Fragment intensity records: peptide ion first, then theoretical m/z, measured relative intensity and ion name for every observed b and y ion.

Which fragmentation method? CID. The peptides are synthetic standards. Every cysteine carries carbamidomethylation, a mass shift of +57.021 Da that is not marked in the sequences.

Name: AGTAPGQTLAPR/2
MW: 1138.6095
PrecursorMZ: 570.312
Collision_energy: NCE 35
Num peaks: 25
175.119 1 y1
230.114 3 b3
272.172 12 y2
301.151 14 b4
343.203 15 y6^2
343.209 15 y3
371.714 1 y7^2
398.203 1 b5
420.240 25 y8^2
455.225 1 b6
455.759 17 y9^2
456.293 17 y4
506.283 3 y10^2
534.793 1 y11^2
557.341 6 y5
583.283 2 b7
684.331 1 b8
685.399 2 y6
742.421 5 y7
797.415 7 b9
839.473 100 y8
868.452 9 b10
910.510 2 y9
965.505 1 b11
1011.558 1 y10

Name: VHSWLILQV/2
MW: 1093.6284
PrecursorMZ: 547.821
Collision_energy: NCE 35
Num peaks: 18
237.135 1 b2
246.145 13 y2
312.169 3 b5^2
324.167 2 b3
359.229 34 y3
368.711 4 b6^2
425.253 42 b7^2
472.313 7 y4
489.282 100 b8^2
498.287 12 y8^2
510.246 11 b4
585.397 1 y5
623.330 8 b5
736.414 66 b6
771.476 1 y6
849.498 35 b7
858.508 1 y7
977.557 12 b8

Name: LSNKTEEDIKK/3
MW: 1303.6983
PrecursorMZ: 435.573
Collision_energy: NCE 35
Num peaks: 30
138.108 1 y2^2
147.113 2 y1
194.650 2 y3^2
201.123 6 b2
252.163 2 y4^2
272.658 1 b5^2
275.208 1 y2
315.166 1 b3
316.684 3 y5^2
337.179 2 b6^2
381.206 1 y6^2
388.292 6 y3
401.701 2 b7^2
443.261 1 b4
459.214 3 b8^2
495.777 3 y8^2
503.319 5 y4
515.756 1 b9^2
544.309 9 b5
552.798 53 y9^2
579.804 2 b10^2
596.314 100 y10^2
632.361 4 y5
673.352 3 b6
761.404 1 y6
802.394 1 b7
862.452 2 y7
917.421 2 b8
990.547 1 y8
1030.505 3 b9

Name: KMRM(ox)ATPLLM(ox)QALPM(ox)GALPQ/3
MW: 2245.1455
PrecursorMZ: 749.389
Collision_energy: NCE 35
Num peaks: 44
244.129 8 y2
260.143 1 b2
282.143 1 b4^2
317.662 1 b5^2
357.213 1 y3
368.186 1 b6^2
416.244 1 b3
416.712 1 b7^2
428.250 1 y4
473.254 1 b8^2
485.272 1 y5
529.796 1 b9^2
563.279 1 b4
603.314 1 b10^2
632.307 1 y6
634.316 1 b5
667.343 2 b11^2
702.862 1 b12^2
729.360 3 y7
735.364 2 b6
759.404 2 b13^2
832.417 1 b7
842.444 1 y8
881.448 1 b15^2
909.958 1 b16^2
913.481 1 y9
945.477 6 b17^2
945.501 6 b8
994.012 4 y18^2
1002.019 100 b18^2
1041.540 1 y10
1050.545 7 b19^2
1058.585 1 b9
1059.533 1 y19^2
1188.575 1 y11
1205.620 1 b10
1301.659 1 y12
1333.679 1 b11
1404.716 1 b12
1414.743 1 y13
1511.796 1 y14
1517.800 1 b13
1612.844 1 y15
1683.881 1 y16

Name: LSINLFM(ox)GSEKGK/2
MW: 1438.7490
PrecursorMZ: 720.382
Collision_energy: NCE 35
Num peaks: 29
201.123 1 b2
204.134 1 y2
303.166 1 y6^2
314.207 1 b3
332.229 3 y3
428.250 3 b4
450.218 1 y8^2
461.272 1 y4
506.760 1 y9^2
541.334 3 b5
548.304 2 y5
563.782 10 y10^2
605.325 9 y6
620.324 17 y11^2
647.329 1 b12^2
663.840 11 y12^2
688.403 100 b6
752.361 8 y7
835.438 5 b7
892.460 1 b8
899.429 21 y8
979.492 1 b9
1012.513 7 y9
1108.534 2 b10
1126.556 8 y10
1236.629 3 b11
1239.640 1 y11
1293.651 2 b12
1326.672 1 y12

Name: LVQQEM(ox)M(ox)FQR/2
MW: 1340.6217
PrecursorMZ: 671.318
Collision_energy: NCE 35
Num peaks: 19
213.160 4 b2
303.178 9 y2
341.218 11 b3
372.662 1 y5^2
437.183 2 y6^2
450.246 14 y3
469.277 5 b4
565.242 100 y8^2
597.281 15 y4
598.320 16 b5
614.776 10 y9^2
744.317 25 y5
745.355 13 b6
873.359 27 y6
892.390 6 b7
1001.418 38 y7
1039.459 7 b8
1129.476 12 y8
1167.517 17 b9

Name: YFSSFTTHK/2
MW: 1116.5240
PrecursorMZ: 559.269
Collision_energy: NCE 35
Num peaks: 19
284.172 5 y2
311.139 18 b2
317.171 1 y5^2
360.687 1 y6^2
385.219 3 y3
398.171 6 b3
404.203 10 y7^2
477.738 10 y8^2
485.203 1 b4
486.217 7 b8^2
486.267 7 y4
632.271 1 b5
633.336 7 y5
720.367 13 y6
733.319 1 b6
807.400 100 y7
834.367 1 b7
954.468 5 y8
971.426 4 b8